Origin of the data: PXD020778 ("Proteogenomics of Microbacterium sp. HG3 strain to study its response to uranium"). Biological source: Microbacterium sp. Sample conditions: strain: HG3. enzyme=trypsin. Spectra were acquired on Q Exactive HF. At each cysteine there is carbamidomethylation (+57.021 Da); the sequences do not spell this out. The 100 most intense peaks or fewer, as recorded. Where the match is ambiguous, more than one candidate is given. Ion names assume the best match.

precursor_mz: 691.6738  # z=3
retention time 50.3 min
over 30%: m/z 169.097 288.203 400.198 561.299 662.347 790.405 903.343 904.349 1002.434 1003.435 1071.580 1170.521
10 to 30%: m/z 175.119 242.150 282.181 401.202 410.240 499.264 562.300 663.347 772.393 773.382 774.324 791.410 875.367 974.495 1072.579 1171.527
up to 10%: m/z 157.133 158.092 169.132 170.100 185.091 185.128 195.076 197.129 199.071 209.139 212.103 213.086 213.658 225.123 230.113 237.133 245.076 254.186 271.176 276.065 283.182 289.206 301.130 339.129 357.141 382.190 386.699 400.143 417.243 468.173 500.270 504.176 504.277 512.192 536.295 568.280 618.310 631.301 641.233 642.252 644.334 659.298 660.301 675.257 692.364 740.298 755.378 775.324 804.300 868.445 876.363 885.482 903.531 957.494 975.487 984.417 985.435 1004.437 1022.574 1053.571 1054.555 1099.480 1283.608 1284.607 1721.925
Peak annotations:
m/z 662.347: y6
m/z 169.097: internal PA
m/z 790.405: y7
m/z 1002.434: b8
m/z 561.299: y5
m/z 1003.435: b8 M+1
m/z 400.198: b3
m/z 288.203: y2
m/z 1071.580: y10
m/z 1170.521: b10
m/z 175.119: y1
m/z 791.410: y7 M+1
m/z 663.347: y6 M+1
m/z 1072.579: y10 M+1
m/z 282.181: internal PAI
m/z 773.382: y7-NH3
m/z 1171.527: b10 M+1
m/z 499.264: b4
m/z 774.324: b6
m/z 772.393: y7-H2O
m/z 562.300: y5 M+1
m/z 410.240: internal PAIQ
m/z 242.150: internal IQ
m/z 401.202: b3 M+1
m/z 1004.437: b8 M+2
m/z 659.298: b5
m/z 237.133: internal HV
m/z 504.277: y4
m/z 1054.555: y10-NH3
m/z 245.076: internal DE
m/z 1053.571: y10-H2O
m/z 271.176: y2-NH3
m/z 500.270: b4 M+1
m/z 417.243: y3
m/z 885.482: y8-H2O
m/z 230.113: internal QT
m/z 775.324: b6 M+1
m/z 212.103: internal QT-H2O
m/z 1283.608: b11
m/z 170.100: internal PA M+1
m/z 209.139: internal HV-CO
m/z 984.417: b8-H2O
m/z 289.206: y2 M+1
m/z 157.133: internal AI-CO
m/z 301.130: internal YH
m/z 158.092: y1-NH3
m/z 197.129: internal VP
m/z 512.192: internal HVCD
m/z 1284.607: b11 M+1
m/z 957.494: y9-NH3
m/z 660.301: b5 M+1
m/z 536.295: y10²⁺
m/z 169.132: internal VP-CO
m/z 504.176: internal VCDE
m/z 185.128: internal AI
m/z 382.190: b3-H2O
m/z 276.065: internal CD
m/z 631.301: a5
m/z 644.334: y6-H2O
m/z 1099.480: b9
m/z 386.699: y7-H2O²⁺
m/z 283.182: internal PAI M+1
Top hit: VYHVCDEVPAIQTGSEIR 0.99
Calculated monoisotopic mass: 2071.9997 Da
Precursor mass error: -0.1 ppm
Bonds covered: 14 of 17